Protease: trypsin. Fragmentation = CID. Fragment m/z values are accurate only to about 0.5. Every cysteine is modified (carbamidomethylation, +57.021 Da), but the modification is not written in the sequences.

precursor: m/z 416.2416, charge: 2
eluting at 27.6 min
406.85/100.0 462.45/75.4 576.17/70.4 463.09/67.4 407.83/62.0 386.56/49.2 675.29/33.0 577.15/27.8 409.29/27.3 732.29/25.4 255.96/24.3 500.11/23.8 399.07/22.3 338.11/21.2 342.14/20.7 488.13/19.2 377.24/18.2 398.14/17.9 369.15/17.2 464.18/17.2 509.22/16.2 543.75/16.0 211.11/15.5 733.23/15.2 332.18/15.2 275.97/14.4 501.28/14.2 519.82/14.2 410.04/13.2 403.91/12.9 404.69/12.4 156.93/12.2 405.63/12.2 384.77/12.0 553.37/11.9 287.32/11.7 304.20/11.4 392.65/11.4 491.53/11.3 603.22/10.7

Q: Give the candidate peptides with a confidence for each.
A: VGVIMANK (firm, 99%)

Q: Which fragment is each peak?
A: 156.93 -> b2, 255.96 -> b3, 332.18 -> y3, 338.11 -> y6++, 369.15 -> b4, 406.85 -> precursor-H2O++, 463.09 -> y4, 464.18 -> y4 iso1, 500.11 -> b5, 576.17 -> y5, 577.15 -> y5 iso1, 675.29 -> y6, 732.29 -> y7, 733.23 -> y7 iso1